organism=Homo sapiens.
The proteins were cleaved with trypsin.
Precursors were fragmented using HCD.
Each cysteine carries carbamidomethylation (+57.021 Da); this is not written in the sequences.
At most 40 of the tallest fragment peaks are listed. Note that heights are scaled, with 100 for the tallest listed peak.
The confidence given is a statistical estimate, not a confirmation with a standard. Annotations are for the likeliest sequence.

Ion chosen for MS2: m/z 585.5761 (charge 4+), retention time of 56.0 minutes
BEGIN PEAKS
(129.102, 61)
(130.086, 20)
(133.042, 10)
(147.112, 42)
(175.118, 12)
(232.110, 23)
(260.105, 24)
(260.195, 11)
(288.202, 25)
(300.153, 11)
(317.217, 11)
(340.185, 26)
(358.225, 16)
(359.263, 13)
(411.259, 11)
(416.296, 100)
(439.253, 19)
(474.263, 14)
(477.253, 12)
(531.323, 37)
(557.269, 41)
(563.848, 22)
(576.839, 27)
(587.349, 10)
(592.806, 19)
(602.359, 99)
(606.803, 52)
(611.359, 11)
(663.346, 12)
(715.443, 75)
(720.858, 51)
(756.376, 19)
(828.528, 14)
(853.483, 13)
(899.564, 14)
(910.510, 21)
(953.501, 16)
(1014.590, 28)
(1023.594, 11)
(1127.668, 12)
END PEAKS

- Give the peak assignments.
  - y3, 416.296
- y5, 602.359
- y6, 715.443
- y1-H2O, 129.102
- b11^2, 606.803
- b13^2, 720.858
- y1, 147.112
- b10^2, 557.269
- y4, 531.323
- y9, 1014.590
- internal VC, 260.105
- internal VC-CO, 232.110
- y1-NH3, 130.086
- b14^2, 756.376
- b9, 953.501
- y6^2, 358.225
- y7, 828.528
- y8, 899.564
- y10, 1127.668
- b12^2, 663.346
- b9^2, 477.253
- internal IDA, 300.153
- imm(C(cam)), 133.042

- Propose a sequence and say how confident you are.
  KGPGKQEEVCVIDALLADIRK
Confidence: confident, 99%
Could also be: none in contention